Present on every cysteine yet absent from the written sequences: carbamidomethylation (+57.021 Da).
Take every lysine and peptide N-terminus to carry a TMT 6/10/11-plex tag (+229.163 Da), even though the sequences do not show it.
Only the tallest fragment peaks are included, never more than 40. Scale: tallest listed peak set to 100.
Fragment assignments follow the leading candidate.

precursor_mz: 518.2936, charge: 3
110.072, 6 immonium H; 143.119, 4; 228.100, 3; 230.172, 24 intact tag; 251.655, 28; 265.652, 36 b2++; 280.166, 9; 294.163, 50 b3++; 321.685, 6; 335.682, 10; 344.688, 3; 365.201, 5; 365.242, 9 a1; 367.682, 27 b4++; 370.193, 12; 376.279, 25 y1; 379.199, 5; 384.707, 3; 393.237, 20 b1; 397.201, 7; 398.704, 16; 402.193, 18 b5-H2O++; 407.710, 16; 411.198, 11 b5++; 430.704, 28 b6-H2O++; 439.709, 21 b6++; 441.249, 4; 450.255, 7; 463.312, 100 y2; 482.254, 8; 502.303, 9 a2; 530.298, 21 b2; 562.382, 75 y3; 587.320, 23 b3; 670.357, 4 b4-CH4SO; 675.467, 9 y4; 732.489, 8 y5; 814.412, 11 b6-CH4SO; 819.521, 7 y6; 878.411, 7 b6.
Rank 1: YHGM(ox)SGIVSK 99%
Formula: C63[13C]8H115N15[15N]2O19S
Calculated mass: 1551.8485 Da
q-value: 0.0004
Species: Desulfitobacterium hafniense
Order taken from the database: none

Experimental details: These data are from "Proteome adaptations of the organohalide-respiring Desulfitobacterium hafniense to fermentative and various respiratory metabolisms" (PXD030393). The specimen is from Desulfitobacterium hafniense DCB-2. The sample: strain: DCB-2; material: cells; extract: OFF-Gel peptide fraction; fraction: 12. The protease here was trypsin. MS2 spectra: HCD, acquired on Orbitrap Fusion Lumos.